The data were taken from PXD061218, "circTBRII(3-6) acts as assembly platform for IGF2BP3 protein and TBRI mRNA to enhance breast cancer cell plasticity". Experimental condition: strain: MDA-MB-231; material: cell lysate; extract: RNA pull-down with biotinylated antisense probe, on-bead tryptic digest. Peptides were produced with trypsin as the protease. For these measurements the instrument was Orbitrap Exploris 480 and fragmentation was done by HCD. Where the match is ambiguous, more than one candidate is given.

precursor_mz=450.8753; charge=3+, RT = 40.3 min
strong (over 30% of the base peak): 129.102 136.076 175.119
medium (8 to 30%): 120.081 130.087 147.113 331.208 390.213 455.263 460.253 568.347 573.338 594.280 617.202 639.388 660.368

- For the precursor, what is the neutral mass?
  The neutral mass is 1349.604 Da, from (m/z − 1.00728) × 3.

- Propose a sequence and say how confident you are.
  YM(ox)ENHSIEGVR
Reliability: secure, 99%

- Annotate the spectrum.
  136.076 → imm(Y)
175.119 → y(1)
331.208 → y(3)
390.213 → y(7)-H2O++
460.253 → y(4)
573.338 → y(5)
594.280 → y(10)++
660.368 → y(6)